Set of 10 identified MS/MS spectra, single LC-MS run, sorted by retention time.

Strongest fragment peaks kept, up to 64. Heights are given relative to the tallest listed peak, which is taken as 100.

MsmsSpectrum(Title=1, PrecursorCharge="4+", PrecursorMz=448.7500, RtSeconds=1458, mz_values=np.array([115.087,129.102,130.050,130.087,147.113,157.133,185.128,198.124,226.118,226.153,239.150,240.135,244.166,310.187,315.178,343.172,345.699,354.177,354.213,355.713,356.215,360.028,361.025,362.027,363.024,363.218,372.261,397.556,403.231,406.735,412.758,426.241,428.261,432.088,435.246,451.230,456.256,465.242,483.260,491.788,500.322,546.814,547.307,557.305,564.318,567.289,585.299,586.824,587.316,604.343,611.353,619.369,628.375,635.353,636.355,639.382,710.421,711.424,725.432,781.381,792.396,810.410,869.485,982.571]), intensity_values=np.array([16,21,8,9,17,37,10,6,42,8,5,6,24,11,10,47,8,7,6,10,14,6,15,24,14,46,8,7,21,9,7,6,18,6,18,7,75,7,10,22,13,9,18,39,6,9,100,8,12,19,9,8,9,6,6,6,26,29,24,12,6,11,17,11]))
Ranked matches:
- RGELEPQLGSPQQKPK, 99%
Ions assigned:
147.113  y1
244.166  y2
372.261  y3
500.322  y4
628.375  y5
725.432  y6
363.218  y6++
406.735  y7++
869.485  y8
435.246  y8++
982.571  y9
491.788  y9++
604.343  y11++
403.231  y11+++
343.172  b3
456.256  b4
585.299  b5
810.410  b7
129.102  y1-H2O
130.087  y1-NH3
226.153  y2-H2O
611.353  y5-NH3
426.241  y8-H2O++
546.814  y10-H2O++
547.307  y10-NH3++
567.289  b5-H2O
792.396  b7-H2O
315.178  a3
428.261  a4
557.305  a5
198.124  int PQ-CO
226.118  int PQ
354.177  int PQQ
354.213  int QKP

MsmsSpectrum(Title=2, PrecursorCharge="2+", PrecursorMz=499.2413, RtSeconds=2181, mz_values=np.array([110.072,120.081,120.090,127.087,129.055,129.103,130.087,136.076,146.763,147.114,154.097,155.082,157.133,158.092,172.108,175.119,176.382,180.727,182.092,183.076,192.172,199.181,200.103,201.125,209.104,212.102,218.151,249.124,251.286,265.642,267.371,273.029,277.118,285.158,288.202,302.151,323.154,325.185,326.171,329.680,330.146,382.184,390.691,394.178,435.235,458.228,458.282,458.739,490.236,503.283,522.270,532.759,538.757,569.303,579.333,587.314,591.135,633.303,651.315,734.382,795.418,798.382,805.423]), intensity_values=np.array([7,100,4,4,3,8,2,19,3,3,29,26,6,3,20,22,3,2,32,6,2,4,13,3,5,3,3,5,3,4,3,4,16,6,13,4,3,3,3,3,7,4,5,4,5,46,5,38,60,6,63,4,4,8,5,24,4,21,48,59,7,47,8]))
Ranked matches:
- QAFESM(+15.99)LR, 99%
Ions assigned:
175.119  y1
288.202  y2
435.235  y3
522.270  y4
651.315  y5
798.382  y6
200.103  b2
158.092  y1-NH3
587.314  y5-CH4SO
633.303  y5-H2O
734.382  y6-CH4SO
390.691  y6-H2O++
805.423  y7-CH4SO
182.092  b2-H2O
183.076  b2-NH3
330.146  b3-NH3
172.108  a2
490.236  parent-H2O++
249.124  int FE-CO
277.118  int FE
120.081  imm. F

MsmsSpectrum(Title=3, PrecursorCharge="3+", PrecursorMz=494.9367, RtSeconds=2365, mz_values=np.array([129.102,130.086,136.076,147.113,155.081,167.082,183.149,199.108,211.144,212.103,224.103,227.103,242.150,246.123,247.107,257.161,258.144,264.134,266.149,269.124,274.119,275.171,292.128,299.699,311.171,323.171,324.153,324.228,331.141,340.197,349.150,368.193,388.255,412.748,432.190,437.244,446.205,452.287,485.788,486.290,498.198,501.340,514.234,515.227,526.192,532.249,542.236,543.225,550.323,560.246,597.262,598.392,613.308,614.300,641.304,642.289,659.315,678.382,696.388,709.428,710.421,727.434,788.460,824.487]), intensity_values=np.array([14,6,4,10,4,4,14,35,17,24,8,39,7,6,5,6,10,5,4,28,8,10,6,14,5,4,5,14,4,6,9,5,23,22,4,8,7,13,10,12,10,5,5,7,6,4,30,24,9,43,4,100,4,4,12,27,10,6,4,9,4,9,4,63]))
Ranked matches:
- QYGPNVPEPILQK, 99%
Ions assigned:
147.113  y1
275.171  y2
388.255  y3
501.340  y4
598.392  y5
299.699  y5++
727.434  y6
824.487  y7
412.748  y7++
292.128  b2
349.150  b3
446.205  b4
560.246  b5
659.315  b6
129.102  y1-H2O
130.086  y1-NH3
257.161  y2-H2O
258.144  y2-NH3
709.428  y6-H2O
274.119  b2-H2O
331.141  b3-H2O
542.236  b5-H2O
543.225  b5-NH3
641.304  b6-H2O
642.289  b6-NH3
264.134  a2
532.249  a5
155.081  int GP
183.149  int PI-CO
199.108  int PE-CO
211.144  int PI
212.103  int PN
227.103  int PE
242.150  int LQ
269.124  int GPN
311.171  int PNV
324.153  int PEP
324.228  int PIL
368.193  int GPNV
432.190  int YGPN
452.287  int PILQ
550.323  int PEPIL
678.382  int PEPILQ
136.076  imm. Y

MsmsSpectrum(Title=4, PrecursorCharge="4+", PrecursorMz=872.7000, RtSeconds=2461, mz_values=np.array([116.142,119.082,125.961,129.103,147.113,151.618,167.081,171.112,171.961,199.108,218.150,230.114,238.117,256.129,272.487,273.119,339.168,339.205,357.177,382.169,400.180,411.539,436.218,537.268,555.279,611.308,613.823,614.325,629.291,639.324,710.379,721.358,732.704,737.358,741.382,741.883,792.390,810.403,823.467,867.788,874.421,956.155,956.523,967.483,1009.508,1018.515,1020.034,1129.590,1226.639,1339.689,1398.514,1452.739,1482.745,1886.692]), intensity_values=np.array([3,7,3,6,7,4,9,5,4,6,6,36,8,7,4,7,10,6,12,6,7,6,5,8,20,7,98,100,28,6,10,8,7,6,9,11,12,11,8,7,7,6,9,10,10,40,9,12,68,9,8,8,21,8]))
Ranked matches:
- TQPSSQPLQSGQVLPSATPTPSAPPTSQQELQAK selected as M+1, 90%
Ions assigned:
147.113  y1
218.150  y2
1129.590  y10
1226.639  y11
613.823  y11++
741.382  y14++
1018.515  y20++
230.114  b2
629.291  b6
967.483  b9
129.103  y1-H2O
1009.508  y20-H2O++
171.112  int TP-CO
199.108  int TP
238.117  int PSA-H2O
256.129  int PSA
273.119  int QSG
339.205  int QPL
357.177  int PSAT
400.180  int QPSS
555.279  int PSATPT
614.325  y11++ isotope
741.883  y14++ isotope

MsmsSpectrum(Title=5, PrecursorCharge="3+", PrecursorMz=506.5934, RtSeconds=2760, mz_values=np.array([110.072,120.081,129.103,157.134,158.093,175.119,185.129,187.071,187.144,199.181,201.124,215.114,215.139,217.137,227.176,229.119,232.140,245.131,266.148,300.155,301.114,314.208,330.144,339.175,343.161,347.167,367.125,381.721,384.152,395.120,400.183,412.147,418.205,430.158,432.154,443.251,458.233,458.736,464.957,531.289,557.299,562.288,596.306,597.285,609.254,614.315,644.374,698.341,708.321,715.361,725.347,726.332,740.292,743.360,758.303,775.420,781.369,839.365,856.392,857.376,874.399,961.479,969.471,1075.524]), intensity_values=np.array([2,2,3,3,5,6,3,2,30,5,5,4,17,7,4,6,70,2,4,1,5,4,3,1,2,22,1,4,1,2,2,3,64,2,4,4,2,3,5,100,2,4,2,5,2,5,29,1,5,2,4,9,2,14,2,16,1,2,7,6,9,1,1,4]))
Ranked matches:
- TLVENGEMILADGR, 99%
Ions assigned:
175.119  y1
232.140  y2
347.167  y3
418.205  y4
531.289  y5
266.148  y5++
644.374  y6
775.420  y7
961.479  y9
1075.524  y10
215.139  b2
314.208  b3
443.251  b4
557.299  b5
614.315  b6
743.360  b7
874.399  b8
158.093  y1-NH3
215.114  y2-NH3
330.144  y3-NH3
596.306  b6-H2O
597.285  b6-NH3
725.347  b7-H2O
726.332  b7-NH3
856.392  b8-H2O
857.376  b8-NH3
969.471  b9-H2O
187.144  a2
715.361  a7
157.134  int LA-CO
185.129  int LA
187.071  int GE
199.181  int IL-CO
201.124  int VE-CO
217.137  int MI-CO
227.176  int IL
229.119  int VE
245.131  int MI
300.155  int LAD
301.114  int ENG
343.161  int VEN
400.183  int VENG
430.158  int ENGE
432.154  int NGEM

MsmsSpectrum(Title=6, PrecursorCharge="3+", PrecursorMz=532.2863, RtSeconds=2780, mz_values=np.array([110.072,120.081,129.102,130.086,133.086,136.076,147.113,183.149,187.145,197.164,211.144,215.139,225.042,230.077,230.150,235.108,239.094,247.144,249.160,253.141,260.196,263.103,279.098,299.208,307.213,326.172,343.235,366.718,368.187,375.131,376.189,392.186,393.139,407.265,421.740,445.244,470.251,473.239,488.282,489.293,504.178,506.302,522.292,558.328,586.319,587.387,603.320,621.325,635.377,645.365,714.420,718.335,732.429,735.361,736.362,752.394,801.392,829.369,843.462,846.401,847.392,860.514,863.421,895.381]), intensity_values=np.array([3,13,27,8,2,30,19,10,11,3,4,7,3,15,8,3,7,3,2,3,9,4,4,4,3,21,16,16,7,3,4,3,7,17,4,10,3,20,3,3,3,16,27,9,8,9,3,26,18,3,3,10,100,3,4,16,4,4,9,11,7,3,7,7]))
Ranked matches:
- KTLYN(+0.98)NQPIDFLK, 95%
- KTLYNN(+0.98)QPIDFLK, 5%
These differ only in where the modification sits.
Ions assigned (first sequence):
147.113  y1
260.196  y2
407.265  y3
522.292  y4
635.377  y5
732.429  y6
366.718  y6++
230.150  b2
343.235  b3
506.302  b4
621.325  b5
735.361  b6
368.187  b6++
863.421  b7
129.102  y1-H2O
130.086  y1-NH3
714.420  y6-H2O
843.462  y7-NH3
421.740  y7-H2O++
488.282  b4-H2O
603.320  b5-H2O
718.335  b6-NH3
846.401  b7-NH3
183.149  int PI-CO
187.145  int TL-CO
211.144  int PI
215.139  int TL
230.077  int N(+0.98)N
235.108  int DF-CO
263.103  int DF
279.098  int YN(+0.98)
326.172  int PID
376.189  int IDF
393.139  int YN(+0.98)N
473.239  int PIDF
120.081  imm. F
136.076  imm. Y

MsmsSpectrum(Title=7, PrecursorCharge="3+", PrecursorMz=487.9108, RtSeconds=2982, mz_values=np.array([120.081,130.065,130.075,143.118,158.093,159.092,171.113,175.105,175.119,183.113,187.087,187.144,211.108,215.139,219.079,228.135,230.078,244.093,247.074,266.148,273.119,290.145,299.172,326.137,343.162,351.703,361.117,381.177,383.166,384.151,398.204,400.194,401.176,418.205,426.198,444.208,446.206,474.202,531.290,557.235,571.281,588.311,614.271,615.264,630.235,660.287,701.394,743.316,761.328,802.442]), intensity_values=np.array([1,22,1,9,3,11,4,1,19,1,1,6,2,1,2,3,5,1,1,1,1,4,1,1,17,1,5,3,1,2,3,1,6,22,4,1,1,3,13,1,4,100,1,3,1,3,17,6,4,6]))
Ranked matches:
- LNDMWTIGLQDR, 99%
Ions assigned:
175.119  y1
290.145  y2
418.205  y3
531.290  y4
266.148  y4++
588.311  y5
701.394  y6
802.442  y7
228.135  b2
343.162  b3
474.202  b4
660.287  b5
761.328  b6
158.093  y1-NH3
273.119  y2-NH3
400.194  y3-H2O
401.176  y3-NH3
571.281  y5-NH3
211.108  b2-NH3
326.137  b3-NH3
743.316  b6-H2O
446.206  a4
143.118  int IG-CO
171.113  int IG
187.144  int TI-CO
215.139  int TI
219.079  int DM-CO
230.078  int ND
244.093  int QD
247.074  int DM
299.172  int GLQ
361.117  int NDM
159.092  imm. W

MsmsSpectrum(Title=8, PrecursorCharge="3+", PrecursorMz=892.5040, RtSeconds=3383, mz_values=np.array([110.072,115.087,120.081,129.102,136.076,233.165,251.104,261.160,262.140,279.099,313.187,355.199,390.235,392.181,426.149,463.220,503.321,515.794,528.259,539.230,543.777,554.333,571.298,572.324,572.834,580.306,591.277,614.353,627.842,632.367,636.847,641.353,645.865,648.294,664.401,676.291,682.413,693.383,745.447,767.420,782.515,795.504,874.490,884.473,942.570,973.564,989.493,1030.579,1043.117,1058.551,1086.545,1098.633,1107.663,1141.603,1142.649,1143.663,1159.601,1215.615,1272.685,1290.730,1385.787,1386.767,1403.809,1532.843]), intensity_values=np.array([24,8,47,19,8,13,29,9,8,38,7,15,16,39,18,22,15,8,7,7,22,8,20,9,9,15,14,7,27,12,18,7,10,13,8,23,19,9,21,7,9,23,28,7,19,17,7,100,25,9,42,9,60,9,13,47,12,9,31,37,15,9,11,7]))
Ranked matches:
- DYLAQPEKITLIFLGVELEIKDK, 99%
Ions assigned:
262.140  y2
390.235  y3
503.321  y4
632.367  y5
745.447  y6
874.490  y7
973.564  y8
1030.579  y9
515.794  y9++
1143.663  y10
1290.730  y11
645.865  y11++
1403.809  y12
1043.117  y18++
1142.649  y20++
279.099  b2
392.181  b3
463.220  b4
591.277  b5
1058.551  b9
1159.601  b10
580.306  b10++
1272.685  b11
636.847  b11++
1385.787  b12
693.383  b12++
1532.843  b13
129.102  y1-H2O
614.353  y5-H2O
1098.633  y19-NH3++
1141.603  b10-H2O
571.298  b10-H2O++
627.842  b11-H2O++
251.104  a2
233.165  int IF-CO
261.160  int IF
313.187  int LAQ
355.199  int PEK
682.413  int PEKITL
120.081  imm. F
136.076  imm. Y

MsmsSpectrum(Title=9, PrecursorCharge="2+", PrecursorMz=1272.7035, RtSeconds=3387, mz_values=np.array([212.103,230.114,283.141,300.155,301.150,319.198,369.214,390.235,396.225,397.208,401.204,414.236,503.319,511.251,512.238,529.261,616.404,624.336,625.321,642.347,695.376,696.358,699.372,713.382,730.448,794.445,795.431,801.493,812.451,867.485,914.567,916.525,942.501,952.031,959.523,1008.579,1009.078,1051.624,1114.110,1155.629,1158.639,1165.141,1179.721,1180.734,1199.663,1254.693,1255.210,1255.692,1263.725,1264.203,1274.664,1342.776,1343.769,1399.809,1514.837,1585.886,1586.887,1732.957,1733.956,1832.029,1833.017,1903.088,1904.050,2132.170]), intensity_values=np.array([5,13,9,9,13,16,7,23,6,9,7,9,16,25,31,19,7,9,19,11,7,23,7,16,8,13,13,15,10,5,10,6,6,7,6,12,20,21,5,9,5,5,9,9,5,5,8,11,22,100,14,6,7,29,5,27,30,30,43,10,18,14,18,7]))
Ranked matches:
- QTALDIAVFWGYKHIANLLATAK, 99%
Ions assigned:
319.198  y3
390.235  y4
503.319  y5
616.404  y6
730.448  y7
801.493  y8
914.567  y9
1051.624  y10
1179.721  y11
1342.776  y12
1399.809  y13
1585.886  y14
1732.957  y15
1832.029  y16
916.525  y16++
952.031  y17++
1008.579  y18++
230.114  b2
301.150  b3
414.236  b4
529.261  b5
642.347  b6
713.382  b7
812.451  b8
959.523  b9
1199.663  b22++
1114.110  y20-NH3++
212.103  b2-H2O
283.141  b3-H2O
396.225  b4-H2O
397.208  b4-NH3
511.251  b5-H2O
512.238  b5-NH3
624.336  b6-H2O
625.321  b6-NH3
695.376  b7-H2O
696.358  b7-NH3
794.445  b8-H2O
795.431  b8-NH3
942.501  b9-NH3
1155.629  b21-NH3++
1264.203  parent-NH3++
300.155  int ALD
401.204  int TALD
1009.078  y18++ isotope
1180.734  y11 isotope
1343.769  y12 isotope
1586.887  y14 isotope
1733.956  y15 isotope

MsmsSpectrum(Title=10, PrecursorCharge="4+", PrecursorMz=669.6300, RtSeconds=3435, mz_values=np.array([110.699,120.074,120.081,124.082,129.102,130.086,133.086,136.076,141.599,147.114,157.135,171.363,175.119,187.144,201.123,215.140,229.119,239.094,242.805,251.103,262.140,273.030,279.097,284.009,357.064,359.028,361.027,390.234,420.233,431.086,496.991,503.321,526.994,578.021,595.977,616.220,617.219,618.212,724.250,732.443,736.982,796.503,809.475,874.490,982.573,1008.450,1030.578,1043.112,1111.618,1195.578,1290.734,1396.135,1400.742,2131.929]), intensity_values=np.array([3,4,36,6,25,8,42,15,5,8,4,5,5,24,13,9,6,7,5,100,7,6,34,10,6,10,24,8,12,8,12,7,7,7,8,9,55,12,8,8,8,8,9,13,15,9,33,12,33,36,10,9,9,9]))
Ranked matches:
- DYLAQPEKITLIFLGVELEIKDK, 90%
Ions assigned:
147.114  y1
262.140  y2
390.234  y3
503.321  y4
874.490  y7
1030.578  y9
1290.734  y11
809.475  y14++
1043.112  y18++
279.097  b2
129.102  y1-H2O
130.086  y1-NH3
251.103  a2
120.081  imm. F
136.076  imm. Y

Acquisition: Taxonomy: Homo sapiens. The peptides result from digestion with trypsin. Peptide fragmentation: HCD.